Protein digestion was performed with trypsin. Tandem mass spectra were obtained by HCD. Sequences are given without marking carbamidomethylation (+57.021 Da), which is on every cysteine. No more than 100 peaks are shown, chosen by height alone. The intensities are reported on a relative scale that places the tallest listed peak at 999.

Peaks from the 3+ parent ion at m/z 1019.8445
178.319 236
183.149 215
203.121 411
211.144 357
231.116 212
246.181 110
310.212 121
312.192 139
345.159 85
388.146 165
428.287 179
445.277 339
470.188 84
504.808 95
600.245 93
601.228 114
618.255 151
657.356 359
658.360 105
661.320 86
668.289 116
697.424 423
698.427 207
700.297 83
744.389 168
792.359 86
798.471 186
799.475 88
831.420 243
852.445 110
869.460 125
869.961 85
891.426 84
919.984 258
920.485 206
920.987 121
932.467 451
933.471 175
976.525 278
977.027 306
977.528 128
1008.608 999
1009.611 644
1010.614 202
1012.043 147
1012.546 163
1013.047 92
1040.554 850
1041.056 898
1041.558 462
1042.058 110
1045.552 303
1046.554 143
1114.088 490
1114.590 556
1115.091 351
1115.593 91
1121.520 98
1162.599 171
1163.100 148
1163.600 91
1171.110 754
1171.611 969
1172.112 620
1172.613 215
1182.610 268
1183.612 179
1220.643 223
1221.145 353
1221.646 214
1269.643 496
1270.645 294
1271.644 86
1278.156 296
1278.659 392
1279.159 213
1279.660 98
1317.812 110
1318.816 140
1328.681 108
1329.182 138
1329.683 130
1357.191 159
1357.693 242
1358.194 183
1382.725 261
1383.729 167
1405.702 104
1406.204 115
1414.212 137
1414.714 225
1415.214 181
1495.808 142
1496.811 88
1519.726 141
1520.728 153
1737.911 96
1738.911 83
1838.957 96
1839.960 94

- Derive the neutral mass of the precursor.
  Mass (neutral) 3056.512 Da, computed as (m/z − 1.00728) × 3.

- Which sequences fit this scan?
  VMNGTDVNFGALTNQLLSHLTSSPDAQVK
Confidence: confident

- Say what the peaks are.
  203.121: a2
231.116: b2
246.181: y2
345.159: b3
388.146: internal NGTD
445.277: y4
600.245: b6-H2O
601.228: b6-NH3
618.255: b6
657.356: y6
658.360: y6 M+1
700.297: b7-NH3
744.389: y7
831.420: y8
869.460: y16²⁺
869.961: y16²⁺ M+1
919.984: y17²⁺
920.485: y17²⁺ M+1
920.987: y17²⁺ M+2
932.467: y9
933.471: y9 M+1
976.525: y18²⁺
977.027: y18²⁺ M+1
977.528: y18²⁺ M+2
1012.043: y19²⁺
1012.546: y19²⁺ M+1
1013.047: y19²⁺ M+2
1040.554: y20²⁺
1041.056: y20²⁺ M+1
1041.558: y20²⁺ M+2
1042.058: y20²⁺ M+3
1045.552: y10
1046.554: y10 M+1
1114.088: y21²⁺
1114.590: y21²⁺ M+1
1115.091: y21²⁺ M+2
1115.593: y21²⁺ M+3
1162.599: y22-NH3²⁺
1163.100: y22-NH3²⁺ M+1
1163.600: y22-NH3²⁺ M+2
1171.110: y22²⁺
1171.611: y22²⁺ M+1
1172.112: y22²⁺ M+2
1172.613: y22²⁺ M+3
1182.610: y11
1183.612: y11 M+1
1220.643: y23²⁺
1221.145: y23²⁺ M+1
1221.646: y23²⁺ M+2
1269.643: y12
1270.645: y12 M+1
1271.644: y12 M+2
1278.156: y24²⁺
1278.659: y24²⁺ M+1
1279.159: y24²⁺ M+2
1279.660: y24²⁺ M+3
1328.681: y25²⁺
1329.182: y25²⁺ M+1
1329.683: y25²⁺ M+2
1357.191: y26²⁺
1357.693: y26²⁺ M+1
1358.194: y26²⁺ M+2
1382.725: y13
1383.729: y13 M+1
1405.702: y27-NH3²⁺
1406.204: y27-NH3²⁺ M+1
1414.212: y27²⁺
1414.714: y27²⁺ M+1
1415.214: y27²⁺ M+2
1495.808: y14
1496.811: y14 M+1
1737.911: y16
1738.911: y16 M+1
1838.957: y17
1839.960: y17 M+1

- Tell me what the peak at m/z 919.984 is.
  m/z 919.984 is labelled y17²⁺, which refers to the last 17 residues (TNQLLSHLTSSPDAQVK), charge 2+.

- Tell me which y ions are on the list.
  y2, y4, y6, y7, y8, y9, y10, y11, y12, y13, y14, y16, y17, y18, y19, y20, y21, y22, y23, y24, y25, y26 and y27.

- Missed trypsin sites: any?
  None present.

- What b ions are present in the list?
  b2, b3 and b6.